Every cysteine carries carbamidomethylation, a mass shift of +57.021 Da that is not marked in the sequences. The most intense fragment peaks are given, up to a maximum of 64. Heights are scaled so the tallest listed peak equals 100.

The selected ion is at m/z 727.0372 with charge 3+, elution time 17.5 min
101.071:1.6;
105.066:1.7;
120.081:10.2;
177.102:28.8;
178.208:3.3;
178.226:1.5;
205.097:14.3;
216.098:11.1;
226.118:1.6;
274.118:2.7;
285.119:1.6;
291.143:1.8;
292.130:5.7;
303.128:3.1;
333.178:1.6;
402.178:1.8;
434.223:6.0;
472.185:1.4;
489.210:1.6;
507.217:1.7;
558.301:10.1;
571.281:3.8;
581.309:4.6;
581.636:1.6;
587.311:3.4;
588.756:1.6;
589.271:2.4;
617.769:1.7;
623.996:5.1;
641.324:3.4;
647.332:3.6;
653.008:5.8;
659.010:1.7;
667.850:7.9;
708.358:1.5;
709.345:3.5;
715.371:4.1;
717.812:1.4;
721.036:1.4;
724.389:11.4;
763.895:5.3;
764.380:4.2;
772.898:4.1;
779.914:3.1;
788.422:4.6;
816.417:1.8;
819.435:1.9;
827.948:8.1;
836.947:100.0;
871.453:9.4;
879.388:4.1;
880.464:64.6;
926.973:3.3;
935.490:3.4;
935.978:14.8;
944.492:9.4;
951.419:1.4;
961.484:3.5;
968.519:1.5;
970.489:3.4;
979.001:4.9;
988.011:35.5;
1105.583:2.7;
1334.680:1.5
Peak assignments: 333.178 = y3, 434.223 = y4, 571.281 = y5, 968.519 = y8, 1105.583 = y9, 1334.680 = y11, 667.850 = y11^2+, 724.389 = y12^2+, 788.422 = y13^2+, 836.947 = y14^2+, 880.464 = y15^2+, 944.492 = y16^2+, 988.011 = y17^2+, 659.010 = y17^3+, 205.097 = b2, 292.130 = b3, 507.217 = b5, 779.914 = y13-17^2+, 827.948 = y14-18^2+, 871.453 = y15-18^2+, 935.490 = y16-18^2+, 935.978 = y16-17^2+, 979.001 = y17-18^2+, 274.118 = b3-18, 402.178 = b4-18, 489.210 = b5-18, 177.102 = a2, 721.036 = prec-18^3+, 216.098 = internal SQ, 226.118 = internal PQ, 285.119 = internal SQS-18, 303.128 = internal SQS, 101.071 = immonium Q, 120.081 = immonium F
Assignment: GFSQSPQLTQHQRIHTGEK (very high, 99%)
Monoisotopic mass: 2178.0930 Da | Precursor error: -1.5 ppm | Measured neutral mass: 2178.090 Da

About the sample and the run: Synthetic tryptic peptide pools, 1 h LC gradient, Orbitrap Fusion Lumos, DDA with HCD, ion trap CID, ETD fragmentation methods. Sample details: run type: standard; material: synthetic tryptic peptide pool. Fragmented by HCD. Source: synthetic peptides.